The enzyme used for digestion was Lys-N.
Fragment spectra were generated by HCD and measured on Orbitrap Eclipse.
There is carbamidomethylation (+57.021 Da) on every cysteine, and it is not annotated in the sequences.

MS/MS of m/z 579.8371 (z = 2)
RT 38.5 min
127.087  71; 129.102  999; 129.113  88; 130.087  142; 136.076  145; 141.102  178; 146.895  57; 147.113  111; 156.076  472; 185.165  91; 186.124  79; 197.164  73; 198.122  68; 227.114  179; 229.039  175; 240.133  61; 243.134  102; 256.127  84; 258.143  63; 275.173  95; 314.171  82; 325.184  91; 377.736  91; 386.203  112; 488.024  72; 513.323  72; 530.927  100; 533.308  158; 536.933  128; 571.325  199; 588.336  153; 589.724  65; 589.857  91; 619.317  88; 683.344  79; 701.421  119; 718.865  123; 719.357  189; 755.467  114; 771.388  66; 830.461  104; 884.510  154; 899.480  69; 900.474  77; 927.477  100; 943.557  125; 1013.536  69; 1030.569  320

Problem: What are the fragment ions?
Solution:
147.113	y1 +K
275.173	y2 +Q
588.336	y5 +AIE
701.421	y6 +I
830.461	y7 +E
943.557	y8 +L
1030.569	y9 +S
755.467	b7
884.510	b8 +E
129.102	y1-H2O
130.087	y1-NH3
258.143	y2-NH3
386.203	y3-H2O
198.122	b2-H2O
571.325	precursor-NH3^2
314.171	internal EIA

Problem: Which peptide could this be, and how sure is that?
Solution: KSLEIAIEQK, almost certain

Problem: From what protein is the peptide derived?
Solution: ERC protein 2 (ERC2, O15083), residues 665 to 674.